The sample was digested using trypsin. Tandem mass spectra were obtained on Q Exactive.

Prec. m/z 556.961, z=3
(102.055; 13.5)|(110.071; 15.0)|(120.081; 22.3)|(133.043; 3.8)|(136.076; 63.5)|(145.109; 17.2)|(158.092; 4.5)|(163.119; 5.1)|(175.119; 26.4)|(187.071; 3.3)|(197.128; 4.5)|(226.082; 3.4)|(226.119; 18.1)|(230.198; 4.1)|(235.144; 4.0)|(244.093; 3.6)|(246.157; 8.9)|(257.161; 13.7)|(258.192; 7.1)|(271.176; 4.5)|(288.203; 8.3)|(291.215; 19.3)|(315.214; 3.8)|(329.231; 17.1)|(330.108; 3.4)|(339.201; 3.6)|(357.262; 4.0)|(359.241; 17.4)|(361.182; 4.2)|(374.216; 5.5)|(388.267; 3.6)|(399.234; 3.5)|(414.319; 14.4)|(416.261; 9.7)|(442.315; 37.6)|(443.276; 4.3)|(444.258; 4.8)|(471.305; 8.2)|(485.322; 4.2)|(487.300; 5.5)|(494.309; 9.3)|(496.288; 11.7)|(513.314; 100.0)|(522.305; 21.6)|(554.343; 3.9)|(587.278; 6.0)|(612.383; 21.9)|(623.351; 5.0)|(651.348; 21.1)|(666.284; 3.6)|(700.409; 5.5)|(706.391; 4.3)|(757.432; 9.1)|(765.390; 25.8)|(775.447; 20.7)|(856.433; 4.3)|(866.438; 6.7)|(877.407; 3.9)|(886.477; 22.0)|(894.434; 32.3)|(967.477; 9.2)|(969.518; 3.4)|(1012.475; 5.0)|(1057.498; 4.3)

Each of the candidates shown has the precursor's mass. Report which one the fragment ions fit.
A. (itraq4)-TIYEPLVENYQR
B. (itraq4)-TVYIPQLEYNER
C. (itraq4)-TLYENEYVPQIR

Option C, (itraq4)-TLYENEYVPQIR.

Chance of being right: 99%
What each peak is:
513.314,y4
136.076,immonium Y
894.434,b6
175.119,y1
765.390,b5
886.477,y7-H2O
612.383,y5
522.305,b3
651.348,b4
775.447,y6
226.119,internal PQ
359.241,b2
145.109,tag ion
257.161,y4^2+
102.055,immonium E
496.288,y4-NH3
416.261,y3
494.309,a3
246.157,b1
288.203,y2
866.438,a6
623.351,a4
271.176,y2-NH3
158.092,y1-NH3
197.128,internal VP
1057.498,b7
877.407,b6-NH3
339.201,internal PQI
244.093,internal EN
399.234,y3-NH3
226.082,internal EN-H2O